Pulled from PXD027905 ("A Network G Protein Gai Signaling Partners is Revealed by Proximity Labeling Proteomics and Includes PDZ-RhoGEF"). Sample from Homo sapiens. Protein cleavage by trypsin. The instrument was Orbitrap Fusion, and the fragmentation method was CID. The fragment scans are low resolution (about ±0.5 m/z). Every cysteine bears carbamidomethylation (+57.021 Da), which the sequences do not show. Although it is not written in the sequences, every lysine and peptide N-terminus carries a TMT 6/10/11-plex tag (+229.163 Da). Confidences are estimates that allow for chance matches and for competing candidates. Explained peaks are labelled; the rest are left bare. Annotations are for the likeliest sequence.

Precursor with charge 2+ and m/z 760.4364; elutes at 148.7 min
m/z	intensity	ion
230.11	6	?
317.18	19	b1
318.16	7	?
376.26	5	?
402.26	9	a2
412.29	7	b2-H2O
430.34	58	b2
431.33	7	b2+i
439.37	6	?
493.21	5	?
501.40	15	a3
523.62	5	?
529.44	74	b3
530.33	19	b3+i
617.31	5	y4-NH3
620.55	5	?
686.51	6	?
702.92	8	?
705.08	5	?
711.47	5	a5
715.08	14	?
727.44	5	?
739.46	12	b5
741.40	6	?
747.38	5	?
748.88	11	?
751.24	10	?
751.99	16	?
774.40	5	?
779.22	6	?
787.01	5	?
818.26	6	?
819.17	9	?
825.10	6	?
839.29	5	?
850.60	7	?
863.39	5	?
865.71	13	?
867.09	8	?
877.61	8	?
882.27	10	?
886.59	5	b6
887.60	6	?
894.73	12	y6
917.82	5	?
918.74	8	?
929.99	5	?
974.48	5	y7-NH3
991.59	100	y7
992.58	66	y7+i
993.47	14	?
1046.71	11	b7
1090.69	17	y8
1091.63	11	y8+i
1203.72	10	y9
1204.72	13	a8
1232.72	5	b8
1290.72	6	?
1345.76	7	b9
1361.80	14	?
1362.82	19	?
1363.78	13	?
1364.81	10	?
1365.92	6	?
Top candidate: SLVPLFCWLR (confident)
PTMs: only the fixed ones; Formula: C70[13C]4H115N16[15N]O15S; Error: -0.1 ppm; Matched intensity: 60%; Cleavages seen: 9 of 9; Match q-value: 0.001; Protein: S-adenosylmethionine-dependent nucleotide dehydratase RSAD2 (RSAD2, Q8WXG1); Precursor neutral mass: 1518.858 Da